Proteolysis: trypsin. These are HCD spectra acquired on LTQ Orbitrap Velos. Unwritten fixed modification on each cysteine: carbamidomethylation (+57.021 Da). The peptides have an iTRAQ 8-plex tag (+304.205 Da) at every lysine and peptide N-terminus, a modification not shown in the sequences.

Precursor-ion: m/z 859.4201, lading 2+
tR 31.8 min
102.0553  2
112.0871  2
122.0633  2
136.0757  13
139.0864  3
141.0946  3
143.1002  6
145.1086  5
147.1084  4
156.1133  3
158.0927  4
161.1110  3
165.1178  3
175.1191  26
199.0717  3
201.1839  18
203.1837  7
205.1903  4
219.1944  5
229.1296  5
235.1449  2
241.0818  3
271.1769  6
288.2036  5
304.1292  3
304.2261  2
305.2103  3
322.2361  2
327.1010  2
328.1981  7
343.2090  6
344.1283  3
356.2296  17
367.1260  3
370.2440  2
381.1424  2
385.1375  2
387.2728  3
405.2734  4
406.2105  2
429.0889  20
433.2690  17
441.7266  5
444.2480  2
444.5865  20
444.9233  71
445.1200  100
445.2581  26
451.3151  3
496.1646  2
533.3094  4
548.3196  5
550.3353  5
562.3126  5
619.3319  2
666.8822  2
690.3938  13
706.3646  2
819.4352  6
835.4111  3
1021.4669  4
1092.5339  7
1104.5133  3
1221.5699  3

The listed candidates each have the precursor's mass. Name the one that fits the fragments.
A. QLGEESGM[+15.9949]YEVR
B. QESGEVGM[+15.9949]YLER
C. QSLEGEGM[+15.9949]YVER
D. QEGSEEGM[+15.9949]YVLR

Option: D; peptide: QEGSEEGM[+15.9949]YVLR. How many b and y ions does each candidate match? 2 for A, 5 for B, 3 for C and 10 for D.

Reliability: 99%
Ion assignments:
- y1, 175.1191
- b1, 433.2690
- y6-CH4SO, 690.3938
- imm(Y), 136.0757
- y10-CH4SO, 1092.5339
- y7-CH4SO, 819.4352
- y2-NH3, 271.1769
- y4, 550.3353
- b2, 562.3126
- y2, 288.2036
- y1-NH3, 158.0927
- b7, 1021.4669
- y4-NH3, 533.3094
- a1, 405.2734
- b5, 835.4111
- intact tag, 305.2103
- y3, 387.2728
- b8-CH4SO, 1104.5133
- y11-CH4SO, 1221.5699
- imm(R-NH3), 112.0871
- y3-NH3, 370.2440
- b3, 619.3319
- imm(E), 102.0553
- b4, 706.3646